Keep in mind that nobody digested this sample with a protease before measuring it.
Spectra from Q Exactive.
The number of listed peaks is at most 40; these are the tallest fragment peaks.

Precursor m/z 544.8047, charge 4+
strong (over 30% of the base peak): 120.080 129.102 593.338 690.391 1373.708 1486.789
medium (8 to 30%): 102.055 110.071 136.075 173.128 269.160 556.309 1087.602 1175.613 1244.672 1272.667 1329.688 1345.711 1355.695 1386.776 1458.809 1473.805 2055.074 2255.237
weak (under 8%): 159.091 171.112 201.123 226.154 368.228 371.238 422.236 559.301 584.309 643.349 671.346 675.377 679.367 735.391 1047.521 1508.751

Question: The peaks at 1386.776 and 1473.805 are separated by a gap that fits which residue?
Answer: The gap equals 87.029 and corresponds to serine (S), which has a residue mass of 87.032.

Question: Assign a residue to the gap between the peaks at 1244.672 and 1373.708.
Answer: The match is glutamate (E): gap 129.036, residue mass 129.043.

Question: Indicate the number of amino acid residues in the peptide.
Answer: It has 19 residues.

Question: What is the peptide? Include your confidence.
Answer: TPKTQFSGLRQELPPQVHL [very high, 99%]

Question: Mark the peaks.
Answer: b12 1373.708; y6 690.391; imm(F) 120.080; b13 1486.789; y5 593.338; imm(H) 110.071; y2 269.160; y13 1473.805; y12 1386.776; b11 1244.672; a12 1345.711; a13 1458.809; b5 556.309; b12-H2O 1355.695; imm(E) 102.055; b13-NH3²⁺ 735.391; int(PPQV) 422.236; int(PK) 226.154; a2 171.112; y3 368.228; int(PPQVH) 559.301

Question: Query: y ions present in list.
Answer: y2, y3, y5, y6, y12 and y13.

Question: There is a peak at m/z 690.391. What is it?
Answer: For m/z 690.391, the assignment is y6: the last 6 residues (PPQVHL), charge 1+.